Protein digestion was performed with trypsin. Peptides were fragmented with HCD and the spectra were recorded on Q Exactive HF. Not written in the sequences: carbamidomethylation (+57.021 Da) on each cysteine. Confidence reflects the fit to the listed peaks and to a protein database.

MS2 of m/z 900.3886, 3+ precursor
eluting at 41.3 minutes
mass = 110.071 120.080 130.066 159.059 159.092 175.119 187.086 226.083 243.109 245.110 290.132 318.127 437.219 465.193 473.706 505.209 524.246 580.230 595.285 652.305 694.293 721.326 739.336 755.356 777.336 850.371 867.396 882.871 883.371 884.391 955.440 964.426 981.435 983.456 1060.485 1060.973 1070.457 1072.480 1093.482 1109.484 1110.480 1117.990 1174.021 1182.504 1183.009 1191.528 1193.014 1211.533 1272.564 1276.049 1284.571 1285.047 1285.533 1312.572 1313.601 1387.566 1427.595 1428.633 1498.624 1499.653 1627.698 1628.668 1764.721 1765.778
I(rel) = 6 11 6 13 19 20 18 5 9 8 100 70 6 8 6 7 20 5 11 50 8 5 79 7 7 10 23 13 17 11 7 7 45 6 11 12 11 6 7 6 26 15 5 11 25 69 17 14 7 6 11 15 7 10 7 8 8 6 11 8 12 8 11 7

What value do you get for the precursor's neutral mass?
2698.144 Da = 3 × (m/z − 1.00728).

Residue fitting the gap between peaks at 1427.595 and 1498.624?
That is a gap of 71.029, so it matches alanine (A) (residue mass 71.037).

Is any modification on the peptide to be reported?
None.

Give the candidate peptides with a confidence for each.
MWFDNQIHEADTTENQSGASFDR, 0.99

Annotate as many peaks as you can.
- 175.119: y1 +R
- 437.219: y3 +FD
- 524.246: y4 +S
- 595.285: y5 +A
- 652.305: y6 +G
- 739.336: y7 +S
- 867.396: y8 +Q
- 981.435: y9 +N
- 1110.480: y10 +E
- 1211.533: y11 +T
- 1312.572: y12 +T
- 1427.595: y13 +D
- 1498.624: y14 +A
- 1627.698: y15 +E
- 1764.721: y16 +H
- 882.871: y16 2+
- 1060.485: y19 2+ +NQI
- 1117.990: y20 2+ +D
- 1191.528: y21 2+ +F
- 1284.571: y22 2+ +W
- 318.127: b2 +MW
- 465.193: b3 +F
- 580.230: b4 +D
- 1072.480: b8
- 1272.564: b10 +EA
- 1387.566: b11 +D
- 694.293: b11 2+
- 721.326: y7-H2O
- 850.371: y8-NH3
- 964.426: y9-NH3
- 1109.484: y20-NH3 2+
- 1182.504: y21-H2O 2+
- 1183.009: y21-NH3 2+
- 1276.049: y22-NH3 2+
- 290.132: a2
- 243.109: int NQ
- 110.071: immonium H
- 120.080: immonium F
- 159.092: immonium W
- 883.371: y16 2+ isotope

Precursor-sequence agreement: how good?
The expected m/z is 900.3857, making the error +3.2 ppm.

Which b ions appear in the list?
b2, b3, b4, b8, b10 and b11.

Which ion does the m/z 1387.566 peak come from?
m/z 1387.566 is b11: the first 11 residues (MWFDNQIHEAD), charge 1+.